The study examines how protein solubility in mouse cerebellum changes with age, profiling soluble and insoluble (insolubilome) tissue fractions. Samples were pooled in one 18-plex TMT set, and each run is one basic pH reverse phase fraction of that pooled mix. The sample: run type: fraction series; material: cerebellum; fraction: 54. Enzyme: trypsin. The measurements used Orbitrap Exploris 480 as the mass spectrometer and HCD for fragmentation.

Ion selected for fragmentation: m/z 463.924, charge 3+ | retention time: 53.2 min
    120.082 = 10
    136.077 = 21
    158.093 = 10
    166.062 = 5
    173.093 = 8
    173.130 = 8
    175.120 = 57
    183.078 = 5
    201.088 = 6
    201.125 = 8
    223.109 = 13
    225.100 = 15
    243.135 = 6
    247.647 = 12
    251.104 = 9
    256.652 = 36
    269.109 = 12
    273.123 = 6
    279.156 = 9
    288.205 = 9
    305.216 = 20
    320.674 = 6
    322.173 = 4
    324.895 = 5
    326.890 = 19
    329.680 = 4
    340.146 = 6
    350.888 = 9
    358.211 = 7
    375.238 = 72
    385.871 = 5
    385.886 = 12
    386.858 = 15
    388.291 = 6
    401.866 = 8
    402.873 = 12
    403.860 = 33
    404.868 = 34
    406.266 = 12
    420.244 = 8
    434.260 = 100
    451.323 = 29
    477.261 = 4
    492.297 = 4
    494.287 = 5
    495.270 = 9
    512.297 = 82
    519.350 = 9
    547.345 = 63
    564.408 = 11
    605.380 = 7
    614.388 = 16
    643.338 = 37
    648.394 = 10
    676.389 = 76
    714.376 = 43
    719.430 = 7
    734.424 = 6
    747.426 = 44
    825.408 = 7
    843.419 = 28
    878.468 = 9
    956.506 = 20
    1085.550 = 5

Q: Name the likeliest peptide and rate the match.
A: [TMTpro]-EIEAMHSLR
Confidence: 99%

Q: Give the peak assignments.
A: {"158.093": "y1-NH3", "173.093": "internal EA-CO", "173.130": "internal SL-CO", "175.120": "y1", "183.078": "internal EA-H2O", "201.088": "internal EA", "201.125": "internal SL", "225.100": "internal HS", "243.135": "internal IE", "247.647": "y4-H2O^2", "256.652": "y4^2", "269.109": "internal MH", "288.205": "y2", "305.216": "intact tag", "322.173": "y5^2", "340.146": "internal AMH", "358.211": "y3-NH3", "375.238": "y3", "406.266": "a1", "434.260": "b1", "494.287": "y4-H2O", "495.270": "y4-NH3", "512.297": "y4", "519.350": "a2", "547.345": "b2", "643.338": "y5", "648.394": "a3", "676.389": "b3", "714.376": "y6", "719.430": "a4", "747.426": "b4", "825.408": "y7-H2O", "843.419": "y7", "878.468": "b5", "956.506": "y8"}

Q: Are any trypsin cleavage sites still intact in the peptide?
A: No, none.

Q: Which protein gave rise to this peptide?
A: Lysine-specific demethylase 5A (Kdm5a, Q3UXZ9), residues 1137 to 1145.

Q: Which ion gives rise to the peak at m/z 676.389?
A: The ion observed at m/z 676.389 is b3. It represents the first 3 residues (EIE), charge 1+.